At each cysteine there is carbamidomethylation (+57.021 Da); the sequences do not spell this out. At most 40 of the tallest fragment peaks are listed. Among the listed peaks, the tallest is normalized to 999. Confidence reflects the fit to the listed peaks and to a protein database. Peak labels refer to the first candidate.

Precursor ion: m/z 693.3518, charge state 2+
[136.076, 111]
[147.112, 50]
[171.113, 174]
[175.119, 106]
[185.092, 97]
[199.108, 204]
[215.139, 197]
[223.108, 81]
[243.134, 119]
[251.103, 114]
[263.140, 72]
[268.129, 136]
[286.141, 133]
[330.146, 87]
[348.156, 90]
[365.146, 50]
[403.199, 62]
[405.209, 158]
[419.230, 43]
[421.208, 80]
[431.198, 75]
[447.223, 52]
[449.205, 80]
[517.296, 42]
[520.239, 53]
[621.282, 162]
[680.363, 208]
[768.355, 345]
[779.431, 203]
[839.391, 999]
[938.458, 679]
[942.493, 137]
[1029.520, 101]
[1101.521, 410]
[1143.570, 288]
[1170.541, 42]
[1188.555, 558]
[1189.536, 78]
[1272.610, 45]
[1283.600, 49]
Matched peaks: 136.076: Y immonium, 147.112: y1, 215.139: a2, 243.134: b2, 365.146: NSY internal, 517.296: y4, 520.239: VYQE internal, 680.363: y5, 779.431: y6, 942.493: y7, 1029.520: y8, 1143.570: y9, 1272.610: y10
First choice: LENSYVYQELK - 0.99
Modifications: none
Elemental formula: C63H96N14O21
Error: +1.2 ppm
Intensity explained: 24%
Bonds covered: 8 of 10
Protein: Electron transfer flavoprotein-ubiquinone oxidoreductase (LOC113499859, A0A7E5W6J5)
Taxon: Trichoplusia ni
Precursor neutral mass: 1384.689 Da
Order taken from the database: Q8-L10

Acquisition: Organisms in this study: Spodoptera frugiperda and Trichoplusia ni. The sample: strain: High Five; material: cells; extract: tryptic peptides, high pH reversed-phase prefractionated; method: MaxQuant Andromeda peak list, HCD FTMS. Proteins were digested with trypsin. Charge deconvolution was applied to those fragments whose charge was readable.